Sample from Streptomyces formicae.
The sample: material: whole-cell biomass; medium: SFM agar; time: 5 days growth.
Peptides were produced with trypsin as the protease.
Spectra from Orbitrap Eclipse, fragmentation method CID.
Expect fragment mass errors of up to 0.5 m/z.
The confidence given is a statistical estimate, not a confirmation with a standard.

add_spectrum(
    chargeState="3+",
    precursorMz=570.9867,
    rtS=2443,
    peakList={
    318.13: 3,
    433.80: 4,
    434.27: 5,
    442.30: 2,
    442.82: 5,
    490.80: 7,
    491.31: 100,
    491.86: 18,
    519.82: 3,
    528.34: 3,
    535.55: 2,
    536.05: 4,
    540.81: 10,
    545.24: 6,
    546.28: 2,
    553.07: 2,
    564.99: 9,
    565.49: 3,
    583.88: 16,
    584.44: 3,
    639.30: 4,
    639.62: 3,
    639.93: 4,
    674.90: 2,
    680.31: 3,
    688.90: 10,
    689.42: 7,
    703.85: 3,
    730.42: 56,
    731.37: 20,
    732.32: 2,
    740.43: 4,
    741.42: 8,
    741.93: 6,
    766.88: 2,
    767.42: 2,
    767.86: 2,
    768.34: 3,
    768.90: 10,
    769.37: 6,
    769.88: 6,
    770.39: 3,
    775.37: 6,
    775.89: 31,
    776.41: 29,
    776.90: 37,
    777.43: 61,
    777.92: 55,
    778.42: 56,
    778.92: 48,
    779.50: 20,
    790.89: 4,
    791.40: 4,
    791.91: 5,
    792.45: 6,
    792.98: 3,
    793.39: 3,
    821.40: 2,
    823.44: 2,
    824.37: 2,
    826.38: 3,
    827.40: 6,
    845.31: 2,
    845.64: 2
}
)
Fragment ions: y(4) = 545.24, y(6) +GQ = 730.42, y(7) +N(deam) = 845.31, b(1) +(tmtpro)-E = 434.27, b(3)^2 +K(tmtpro)N(deam) = 491.31, b(5)^2 +GQ = 583.88, b(7)^2 +PI = 688.90, b(8)^2 +C(cam) = 768.90, parent-18^3 = 564.99, y(4)+i = 546.28, y(6)+i = 731.37
Candidate sequences:
* (tmtpro)-EK(tmtpro)N(deam)GQPIC(cam)R, confident
Elemental formula: C60[13C]14H125N17[15N]4O22S
Precursor error: +0.2 ppm
Intensity explained: 31%
Bonds covered: 6 of 8
Measured neutral mass: 1709.938 Da
Order not fixed by the main ion series: G4-Q5, P6-I7